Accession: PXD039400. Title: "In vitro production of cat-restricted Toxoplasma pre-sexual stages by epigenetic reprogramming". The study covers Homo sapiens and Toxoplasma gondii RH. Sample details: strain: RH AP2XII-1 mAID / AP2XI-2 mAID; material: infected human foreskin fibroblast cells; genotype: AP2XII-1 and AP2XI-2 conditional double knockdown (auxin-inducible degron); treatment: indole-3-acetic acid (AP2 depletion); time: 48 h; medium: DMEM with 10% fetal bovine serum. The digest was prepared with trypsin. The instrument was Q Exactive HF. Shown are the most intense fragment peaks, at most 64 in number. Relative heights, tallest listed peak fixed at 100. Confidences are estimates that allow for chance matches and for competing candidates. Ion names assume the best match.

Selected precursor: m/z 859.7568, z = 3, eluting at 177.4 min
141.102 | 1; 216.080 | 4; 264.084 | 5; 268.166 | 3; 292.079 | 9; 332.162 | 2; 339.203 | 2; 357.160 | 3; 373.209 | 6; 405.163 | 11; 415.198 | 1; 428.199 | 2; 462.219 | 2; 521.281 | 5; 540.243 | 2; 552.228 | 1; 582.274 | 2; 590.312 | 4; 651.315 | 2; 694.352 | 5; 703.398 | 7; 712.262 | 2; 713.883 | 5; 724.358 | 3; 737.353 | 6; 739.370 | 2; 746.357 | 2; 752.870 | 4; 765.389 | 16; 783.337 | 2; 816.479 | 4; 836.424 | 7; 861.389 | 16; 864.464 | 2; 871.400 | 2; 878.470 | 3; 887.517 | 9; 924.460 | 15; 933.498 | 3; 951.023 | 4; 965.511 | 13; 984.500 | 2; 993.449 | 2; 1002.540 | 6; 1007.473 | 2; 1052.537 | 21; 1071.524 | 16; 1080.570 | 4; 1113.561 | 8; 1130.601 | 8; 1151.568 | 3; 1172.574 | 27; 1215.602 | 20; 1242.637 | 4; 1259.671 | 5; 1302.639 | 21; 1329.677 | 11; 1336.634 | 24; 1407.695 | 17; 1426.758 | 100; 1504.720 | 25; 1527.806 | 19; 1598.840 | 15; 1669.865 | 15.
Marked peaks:
* 462.219 = y4
* 590.312 = y5
* 703.398 = y6
* 816.479 = y7
* 887.517 = y8
* 1002.540 = y9
* 1130.601 = y10
* 1329.677 = y12
* 1426.758 = y13
* 713.883 = y13^2
* 1527.806 = y14
* 1598.840 = y15
* 1669.865 = y16
* 933.498 = y18^2
* 292.079 = b2
* 405.163 = b3
* 552.228 = b4
* 712.262 = b5
* 1151.568 = b21^2
* 1113.561 = y10-17
* 264.084 = a2
* 268.166 = internal-PVA
* 339.203 = internal-PVAA
* 357.160 = internal-C(cam)PV
* 428.199 = internal-C(cam)PVA
* 540.243 = internal-PAQQD
Leading candidate: C(cam)MIFC(cam)PVAATPAQQDALLKDAEK (confidence 99%)
PTMs: carbamidomethylation on C1 and carbamidomethylation on C5
Calculated mass: 2576.2437 Da
Intensity explained: 45%
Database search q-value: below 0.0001
Taxon: Toxoplasma gondii
Precursor neutral mass: 2576.249 Da
Order not fixed by the main ion series: C1-M2, P6-V7, A12-Q13, D20-A21, E22-K23